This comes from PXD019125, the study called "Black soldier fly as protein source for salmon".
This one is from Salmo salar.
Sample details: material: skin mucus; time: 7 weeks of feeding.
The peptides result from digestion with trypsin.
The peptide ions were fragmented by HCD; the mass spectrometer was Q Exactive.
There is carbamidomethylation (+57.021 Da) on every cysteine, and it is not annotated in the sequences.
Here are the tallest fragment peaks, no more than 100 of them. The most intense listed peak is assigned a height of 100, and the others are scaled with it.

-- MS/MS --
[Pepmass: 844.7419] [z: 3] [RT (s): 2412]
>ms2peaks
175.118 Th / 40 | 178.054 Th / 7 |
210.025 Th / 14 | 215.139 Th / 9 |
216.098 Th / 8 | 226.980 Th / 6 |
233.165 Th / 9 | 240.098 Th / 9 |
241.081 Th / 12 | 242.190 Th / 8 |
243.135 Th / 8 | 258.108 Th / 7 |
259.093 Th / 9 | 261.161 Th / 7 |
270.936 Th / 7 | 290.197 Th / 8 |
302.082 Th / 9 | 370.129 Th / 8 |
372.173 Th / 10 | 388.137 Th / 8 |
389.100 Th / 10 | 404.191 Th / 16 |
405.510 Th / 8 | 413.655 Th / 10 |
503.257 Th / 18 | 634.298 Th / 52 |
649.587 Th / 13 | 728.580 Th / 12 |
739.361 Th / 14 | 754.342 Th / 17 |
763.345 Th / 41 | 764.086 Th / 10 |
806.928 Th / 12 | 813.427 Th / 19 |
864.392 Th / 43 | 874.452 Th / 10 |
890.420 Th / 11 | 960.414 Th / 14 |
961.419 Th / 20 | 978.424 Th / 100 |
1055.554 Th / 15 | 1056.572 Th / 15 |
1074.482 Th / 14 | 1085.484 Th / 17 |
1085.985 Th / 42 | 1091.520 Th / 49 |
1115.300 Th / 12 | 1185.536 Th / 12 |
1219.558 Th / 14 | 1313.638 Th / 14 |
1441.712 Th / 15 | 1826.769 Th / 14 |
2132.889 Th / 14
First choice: IAKLEEELEEEQLNTEMVNDR 99%
Elemental formula: C105H174N28O42S
Precursor error: -0.9 ppm
Explained intensity: 63%
Bonds covered: 11 of 20
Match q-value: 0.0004
Order not shown by the fragments: I1-E7, L8-E9, N19-D20
Peak assignments:
175.118 → y1
215.139 → internal LE-CO
216.098 → internal NT
240.098 → internal EQ-H2O
241.081 → internal EE-H2O
243.135 → internal LE
258.108 → internal EQ
259.093 → internal EE
372.173 → internal LEE
388.137 → internal EEE
404.191 → y3
503.257 → y4
634.298 → y5
763.345 → y6
813.427 → b7
864.392 → y7
960.414 → y8-H2O
961.419 → y8-NH3
978.424 → y8
1055.554 → b9
1074.482 → y9-NH3
1091.520 → y9
1219.558 → y10
1313.638 → b11
1441.712 → b12